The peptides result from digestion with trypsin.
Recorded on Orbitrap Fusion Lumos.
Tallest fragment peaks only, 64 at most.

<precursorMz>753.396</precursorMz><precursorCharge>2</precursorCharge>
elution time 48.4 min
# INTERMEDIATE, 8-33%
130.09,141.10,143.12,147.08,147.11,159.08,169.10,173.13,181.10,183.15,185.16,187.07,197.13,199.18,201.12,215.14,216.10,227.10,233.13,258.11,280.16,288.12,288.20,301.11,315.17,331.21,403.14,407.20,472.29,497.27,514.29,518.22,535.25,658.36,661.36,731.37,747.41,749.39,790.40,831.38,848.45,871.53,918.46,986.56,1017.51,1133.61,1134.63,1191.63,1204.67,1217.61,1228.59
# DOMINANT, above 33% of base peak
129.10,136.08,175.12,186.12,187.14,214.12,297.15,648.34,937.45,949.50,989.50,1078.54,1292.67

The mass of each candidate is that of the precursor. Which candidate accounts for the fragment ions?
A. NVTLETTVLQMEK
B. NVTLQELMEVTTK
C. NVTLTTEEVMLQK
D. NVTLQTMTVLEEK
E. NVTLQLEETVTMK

Result: A, NVTLETTVLQMEK.

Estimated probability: 0.99
Peaks accounted for: 129.10 y1-H2O, 130.09 y1-NH3, 147.11 y1, 186.12 a2, 214.12 b2, 297.15 b3-H2O, 315.17 b3, 407.20 y3, 518.22 y4-NH3, 535.25 y4, 648.34 y5, 747.41 y6, 848.45 y7, 949.50 y8, 1078.54 y9, 1191.63 y10, 1292.67 y11